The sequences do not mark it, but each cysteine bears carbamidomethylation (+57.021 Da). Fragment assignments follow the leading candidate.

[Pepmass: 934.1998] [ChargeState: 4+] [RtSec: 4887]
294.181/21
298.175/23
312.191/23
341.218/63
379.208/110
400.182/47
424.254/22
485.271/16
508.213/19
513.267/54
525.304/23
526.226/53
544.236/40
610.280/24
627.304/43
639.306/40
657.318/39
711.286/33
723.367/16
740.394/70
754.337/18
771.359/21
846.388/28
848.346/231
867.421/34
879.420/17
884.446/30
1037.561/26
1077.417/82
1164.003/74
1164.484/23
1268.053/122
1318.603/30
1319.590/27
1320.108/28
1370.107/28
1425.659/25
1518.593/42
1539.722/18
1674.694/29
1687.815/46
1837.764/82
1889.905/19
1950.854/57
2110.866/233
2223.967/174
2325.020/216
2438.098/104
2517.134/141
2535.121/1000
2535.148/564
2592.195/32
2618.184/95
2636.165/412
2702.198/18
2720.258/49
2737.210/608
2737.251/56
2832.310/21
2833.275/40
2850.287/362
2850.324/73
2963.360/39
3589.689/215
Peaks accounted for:
m/z 294.181: internal TPL-H2O
m/z 312.191: internal TPL
m/z 341.218: internal INI
m/z 379.208: y3
m/z 400.182: internal PSSGA
m/z 513.267: internal PSSGAI
m/z 526.226: b7-H2O
m/z 544.236: b7
m/z 639.306: b8-H2O
m/z 657.318: b8
m/z 711.286: y6
m/z 754.337: b9-NH3
m/z 771.359: b9
m/z 848.346: y7
m/z 867.421: b10-NH3
m/z 884.446: b10
m/z 1077.417: y9
m/z 1318.603: y22++
m/z 1425.659: y24++
m/z 1518.593: y13
m/z 1674.694: y14
m/z 1837.764: y15
m/z 1950.854: y16
m/z 2110.866: y17
m/z 2223.967: y18
m/z 2325.020: y19
m/z 2438.098: y20
m/z 2517.134: y21-H2O
m/z 2535.148: y21
m/z 2618.184: y22-H2O
m/z 2636.165: y22
m/z 2737.251: y23
m/z 2832.310: y24-H2O
m/z 2833.275: y24-NH3
m/z 2850.324: y24
m/z 3589.689: y32
Putative peptide: GSPSSGAINILTTPLTLCLYRPQTDNDHGCDFGR
Confidence: 99%
Next best: none in contention
Chemical formula: C158H249N47O54S2 | Calculated mass: 3732.7624 Da | Intensity explained: 56% | Cleavages seen: 20 of 33 | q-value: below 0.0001 | Measured neutral mass: 3732.770 Da

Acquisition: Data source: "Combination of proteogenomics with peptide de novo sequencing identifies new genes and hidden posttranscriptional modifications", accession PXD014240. Material from Sordaria macrospora was analysed. The digesting enzyme was trypsin.